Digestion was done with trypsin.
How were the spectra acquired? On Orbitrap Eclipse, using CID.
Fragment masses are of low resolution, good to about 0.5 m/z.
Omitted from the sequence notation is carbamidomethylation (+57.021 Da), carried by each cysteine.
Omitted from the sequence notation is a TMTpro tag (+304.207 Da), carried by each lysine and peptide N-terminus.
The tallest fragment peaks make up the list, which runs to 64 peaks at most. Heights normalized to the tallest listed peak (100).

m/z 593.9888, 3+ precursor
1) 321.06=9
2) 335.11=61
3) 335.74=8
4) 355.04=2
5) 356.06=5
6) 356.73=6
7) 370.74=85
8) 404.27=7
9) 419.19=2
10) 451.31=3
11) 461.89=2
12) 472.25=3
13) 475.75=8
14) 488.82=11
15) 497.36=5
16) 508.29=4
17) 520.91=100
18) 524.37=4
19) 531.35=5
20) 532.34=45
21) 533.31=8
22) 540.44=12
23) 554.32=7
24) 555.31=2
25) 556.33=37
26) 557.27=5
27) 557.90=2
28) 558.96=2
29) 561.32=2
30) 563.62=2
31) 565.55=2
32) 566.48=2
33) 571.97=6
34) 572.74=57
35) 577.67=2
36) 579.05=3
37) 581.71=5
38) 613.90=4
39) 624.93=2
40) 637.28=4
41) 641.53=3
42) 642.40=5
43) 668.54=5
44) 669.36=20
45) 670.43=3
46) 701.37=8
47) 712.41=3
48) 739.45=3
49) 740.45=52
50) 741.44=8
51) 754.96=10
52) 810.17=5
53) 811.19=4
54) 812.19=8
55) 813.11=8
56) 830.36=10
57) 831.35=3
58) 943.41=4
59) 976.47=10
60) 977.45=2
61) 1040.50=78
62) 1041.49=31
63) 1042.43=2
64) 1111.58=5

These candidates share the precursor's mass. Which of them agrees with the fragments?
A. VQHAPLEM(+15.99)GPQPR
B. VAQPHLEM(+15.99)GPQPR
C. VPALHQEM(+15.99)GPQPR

Candidate A. Ion types: b and y; matched: 23 for A, 13 for B and 11 for C.

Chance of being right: 99%
Fragment ions: b3 2+ (335.11), b4 2+ (370.74), b1 (404.27), y8 2+ (472.25), b6 2+ (475.75), y4 (497.36), y9 2+ (520.91), b2 (532.34), b2 isotope (533.31), b7 2+ (540.44), y5 (554.32), y5 isotope (555.31), y10 2+ (556.33), b8 2+ (613.90), y11 2+ (624.93), b9 2+ (642.40), b3 (669.36), b3 isotope (670.43), y6 (701.37), b4 (740.45), b4 isotope (741.44), b11 2+ (754.96), y7 (830.36), y7 isotope (831.35), y8 (943.41), y9 (1040.50), y9 isotope (1041.49), y10 (1111.58)